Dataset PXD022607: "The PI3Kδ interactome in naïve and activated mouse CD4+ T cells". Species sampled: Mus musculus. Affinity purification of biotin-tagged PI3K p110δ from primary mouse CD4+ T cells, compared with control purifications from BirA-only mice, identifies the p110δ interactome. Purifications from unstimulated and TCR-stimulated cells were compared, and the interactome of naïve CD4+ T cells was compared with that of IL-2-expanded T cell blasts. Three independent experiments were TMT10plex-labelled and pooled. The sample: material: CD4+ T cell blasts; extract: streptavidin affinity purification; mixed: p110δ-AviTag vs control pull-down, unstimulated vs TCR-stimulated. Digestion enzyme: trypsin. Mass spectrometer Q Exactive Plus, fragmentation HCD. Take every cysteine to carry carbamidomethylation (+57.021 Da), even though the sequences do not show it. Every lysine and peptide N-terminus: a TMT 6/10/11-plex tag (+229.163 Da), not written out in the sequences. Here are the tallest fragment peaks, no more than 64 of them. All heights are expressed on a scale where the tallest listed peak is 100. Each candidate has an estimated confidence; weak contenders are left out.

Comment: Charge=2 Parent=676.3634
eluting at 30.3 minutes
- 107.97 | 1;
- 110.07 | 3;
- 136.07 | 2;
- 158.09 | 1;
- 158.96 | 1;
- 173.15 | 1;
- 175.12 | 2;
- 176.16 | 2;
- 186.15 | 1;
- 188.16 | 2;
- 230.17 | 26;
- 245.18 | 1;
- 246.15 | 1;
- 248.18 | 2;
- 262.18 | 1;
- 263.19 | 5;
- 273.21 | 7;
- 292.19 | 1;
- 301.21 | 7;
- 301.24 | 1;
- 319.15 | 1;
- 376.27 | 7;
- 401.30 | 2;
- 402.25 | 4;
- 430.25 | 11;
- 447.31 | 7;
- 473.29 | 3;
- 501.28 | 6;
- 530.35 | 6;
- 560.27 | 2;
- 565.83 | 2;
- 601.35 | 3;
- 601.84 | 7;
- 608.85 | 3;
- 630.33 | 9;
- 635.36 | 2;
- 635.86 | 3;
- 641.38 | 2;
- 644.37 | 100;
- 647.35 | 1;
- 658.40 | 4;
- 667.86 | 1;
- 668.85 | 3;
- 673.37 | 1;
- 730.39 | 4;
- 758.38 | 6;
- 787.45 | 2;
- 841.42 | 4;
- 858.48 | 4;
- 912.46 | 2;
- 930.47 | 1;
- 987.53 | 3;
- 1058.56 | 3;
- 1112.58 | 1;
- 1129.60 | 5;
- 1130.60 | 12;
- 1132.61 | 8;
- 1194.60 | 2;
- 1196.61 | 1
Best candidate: AEAEQM[Oxidation]AK [0.99]
Mods: oxidation on M6; Precursor error: -7.1 ppm; Explained intensity: 70%; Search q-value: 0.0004; Source protein: Flotillin-1 (Flot1, O08917); Protein positions: 333-340; Neutral mass: 1350.712 Da
Annotated peaks: {"y1": 376.27, "y2": 447.31, "b1": 301.21, "b2": 430.25, "b3": 501.28, "b4": 630.33, "b5": 758.38, "y3-CH4SO": 530.35, "y4-CH4SO": 658.40, "y5-CH4SO": 787.45, "y6-CH4SO": 858.48, "y7-CH4SO": 987.53, "b6-CH4SO": 841.42, "b7-CH4SO": 912.46, "a1": 273.21, "a2": 402.25, "a3": 473.29, "a5": 730.39, "precursor-CH4SO++": 644.37, "cleaved tag": 230.17}